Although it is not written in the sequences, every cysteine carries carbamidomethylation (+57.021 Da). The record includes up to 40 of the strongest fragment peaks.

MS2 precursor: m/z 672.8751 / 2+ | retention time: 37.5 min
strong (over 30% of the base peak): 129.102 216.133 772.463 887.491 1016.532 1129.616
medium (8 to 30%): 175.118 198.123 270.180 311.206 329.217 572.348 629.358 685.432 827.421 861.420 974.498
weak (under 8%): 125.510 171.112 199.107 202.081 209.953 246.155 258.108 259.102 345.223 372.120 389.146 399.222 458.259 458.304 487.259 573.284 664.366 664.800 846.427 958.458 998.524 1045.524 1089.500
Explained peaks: y1 175.118 | y2 246.155 | y3 345.223 | y4 458.304 | y5 572.348 | y6 685.432 | y7 772.463 | y8 887.491 | y9 1016.532 | y10 1129.616 | y11 2+ 629.358 | b2 216.133 | b3 329.217 | b4 458.259 | b5 573.284 | y9-H2O 998.524 | b2-H2O 198.123 | b2-NH3 199.107 | b3-H2O 311.206 | precursor-NH3 2+ 664.366 | int VA 171.112
Top hit: SKLEDSLNIVAR, 0.99
Modifications: none | Formula: C57H101N17O20 | Calculated mass: 1343.7409 Da | Precursor error: -3.9 ppm | Explained intensity: 68% | Backbone bonds with an ion: 11 of 11 | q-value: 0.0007 | From protein: Rootletin-like isoform X1 (LOC116290534, A0A6P8HCS5) | Measured neutral mass: 1343.736 Da | Order taken from the database: none
Looks chimeric with: NSGLICTIGPASR, 2+, precursor 673.34. Ions: b2 202.081 | b3 259.102 | y5 487.259 | y8 861.420 | y9 974.498

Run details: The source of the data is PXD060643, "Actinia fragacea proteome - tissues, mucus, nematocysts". The sample material stems from Actinia fragacea. Sample details: extract: SDT buffer protein extract, trypsin digest. Peptides were generated by digestion with trypsin. Setup: Q Exactive HF, HCD.